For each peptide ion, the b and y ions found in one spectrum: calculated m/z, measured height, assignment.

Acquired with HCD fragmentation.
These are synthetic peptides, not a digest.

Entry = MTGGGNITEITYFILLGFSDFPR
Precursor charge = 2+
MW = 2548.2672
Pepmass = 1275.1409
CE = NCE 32
Peak|M/Z|height|Annotation
1|175.119|15|y1
2|272.172|18|y2
3|419.240|61|y3
4|518.203|13|b6
5|534.267|8|y4
6|621.299|11|y5
7|631.287|19|b7
8|768.367|16|y6
9|825.389|80|y7
10|938.473|54|y8
11|1051.557|68|y9
12|1164.641|50|y10
13|1311.710|63|y11
14|1474.773|59|y12
15|1575.821|100|y13
16|1688.905|45|y14
17|1817.947|31|y15
18|1918.995|53|y16
$$$$

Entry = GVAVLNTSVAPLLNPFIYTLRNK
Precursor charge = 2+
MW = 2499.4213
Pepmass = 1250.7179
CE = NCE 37
Peak|M/Z|height|Annotation
1|157.097|20|b2
2|228.134|93|b3
3|327.203|55|b4
4|440.287|13|b5
5|631.389|12|y5
6|794.452|30|y6
7|1151.657|48|y9
8|1265.700|16|y10
9|1588.921|100|y13
10|1659.958|58|y14
11|1759.026|20|y15
12|1846.058|10|y16
$$$$

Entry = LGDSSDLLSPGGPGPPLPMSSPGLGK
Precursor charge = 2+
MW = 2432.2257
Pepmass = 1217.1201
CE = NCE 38
Peak|M/Z|height|Annotation
1|147.113|5|y1
2|171.113|4|b2
3|204.134|25|y2
4|286.140|14|b3
5|317.218|12|y3
6|373.172|13|b4
7|374.240|12|y4
8|460.204|6|b5
9|471.293|100|y5
10|558.325|22|y6
11|575.231|28|b6
12|645.357|43|y7
13|667.860|2|y14²⁺
14|688.315|14|b7
15|773.408|3|y17²⁺
16|776.397|5|y8
17|801.399|2|b8
18|873.450|76|y9
19|873.466|76|y19²⁺
20|888.431|2|b9
21|986.534|3|y10
22|1083.587|8|y11
23|1180.639|24|y12
24|1237.661|5|y13
25|1334.714|12|y14
26|1391.735|7|y15
27|1448.757|4|y16
28|1545.809|17|y17
29|1632.841|4|y18
$$$$

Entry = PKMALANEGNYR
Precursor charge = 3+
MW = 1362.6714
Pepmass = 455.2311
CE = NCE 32
Peak|M/Z|height|Annotation
1|175.119|18|y1
2|226.155|11|b2
3|271.162|2|b5²⁺
4|338.182|18|y2
5|357.195|7|b3
6|428.233|12|b4
7|452.225|26|y3
8|509.247|100|y4
9|541.317|14|b5
10|612.354|11|b6
11|638.289|39|y5
12|726.397|7|b7
13|752.332|30|y6
14|823.369|9|y7
$$$$

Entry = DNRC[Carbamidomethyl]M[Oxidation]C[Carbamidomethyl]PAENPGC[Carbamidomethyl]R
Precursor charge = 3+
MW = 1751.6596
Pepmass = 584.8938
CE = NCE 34
Peak|M/Z|height|Annotation
1|175.119|9|y1
2|230.077|2|b2
3|245.116|27|y4²⁺
4|273.608|1|b4²⁺
5|302.137|3|y5²⁺
6|335.150|3|y2
7|347.126|13|b5²⁺
8|386.178|6|b3
9|392.171|14|y3
10|427.141|19|b6²⁺
11|450.703|14|y8²⁺
12|475.668|9|b7²⁺
13|489.224|100|y4
14|511.186|11|b8²⁺
15|530.719|2|y9²⁺
16|546.209|8|b4
17|603.267|57|y5
18|693.244|20|b5
19|732.309|48|y6
20|803.346|16|y7
21|853.275|28|b6
22|900.399|30|y8
23|1021.365|5|b8
24|1060.430|2|y9
25|1150.407|3|b9
26|1264.450|2|b10
$$$$

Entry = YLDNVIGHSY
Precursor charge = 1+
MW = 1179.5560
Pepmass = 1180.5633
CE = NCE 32
Peak|M/Z|height|Annotation
1|277.155|22|b2
2|392.182|13|b3
3|406.172|89|y3
4|463.194|100|y4
5|506.225|48|b4
6|576.278|61|y5
7|605.293|66|b5
8|675.346|17|y6
9|718.377|11|b6
10|789.389|24|y7
11|904.416|13|y8
12|912.457|53|b8
13|999.489|30|b9
$$$$